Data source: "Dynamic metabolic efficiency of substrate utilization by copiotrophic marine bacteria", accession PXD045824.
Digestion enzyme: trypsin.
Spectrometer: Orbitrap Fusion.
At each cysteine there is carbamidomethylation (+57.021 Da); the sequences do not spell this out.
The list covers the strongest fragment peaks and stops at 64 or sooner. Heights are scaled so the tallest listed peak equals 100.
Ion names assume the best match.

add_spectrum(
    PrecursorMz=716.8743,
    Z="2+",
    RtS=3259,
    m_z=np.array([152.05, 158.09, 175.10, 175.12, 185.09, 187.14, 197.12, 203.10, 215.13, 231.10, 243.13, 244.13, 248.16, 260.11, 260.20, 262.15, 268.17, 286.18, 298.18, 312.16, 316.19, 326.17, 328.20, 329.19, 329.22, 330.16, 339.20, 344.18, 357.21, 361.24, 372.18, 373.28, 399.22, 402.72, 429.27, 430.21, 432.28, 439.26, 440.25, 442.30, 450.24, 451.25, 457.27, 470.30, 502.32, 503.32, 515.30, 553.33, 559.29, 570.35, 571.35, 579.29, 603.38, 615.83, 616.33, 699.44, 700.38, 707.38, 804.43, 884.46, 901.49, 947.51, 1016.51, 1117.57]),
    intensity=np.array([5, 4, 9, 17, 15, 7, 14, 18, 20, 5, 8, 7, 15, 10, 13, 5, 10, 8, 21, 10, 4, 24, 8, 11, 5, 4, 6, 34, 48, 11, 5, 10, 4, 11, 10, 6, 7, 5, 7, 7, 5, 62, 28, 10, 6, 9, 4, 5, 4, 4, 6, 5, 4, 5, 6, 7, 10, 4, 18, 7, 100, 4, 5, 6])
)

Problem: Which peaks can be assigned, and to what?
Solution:
mz,ion
175.10,a2
175.12,y1
203.10,b2
298.18,b3-H2O
316.19,b3
330.16,internal-LTD
399.22,b4-H2O
402.72,y6^2
450.24,y3
451.25,y7^2
559.29,y9^2
579.29,y4
615.83,y10^2
616.33,y10^2 isotope
707.38,y5
804.43,y6
884.46,y7-NH3
901.49,y7
1016.51,y8
1117.57,y9

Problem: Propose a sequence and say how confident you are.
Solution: {"TTLTDPPKEQFR": "firm, 99%"}

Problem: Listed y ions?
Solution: y1, y3, y4, y5, y6, y7, y8, y9 and y10.

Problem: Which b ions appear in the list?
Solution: b2 and b3.

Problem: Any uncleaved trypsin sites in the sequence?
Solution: The missed-cleavage count is 1, with no cut after K8.

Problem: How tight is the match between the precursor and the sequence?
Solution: The m/z calculates to 716.8752, so the error is -1.2 ppm.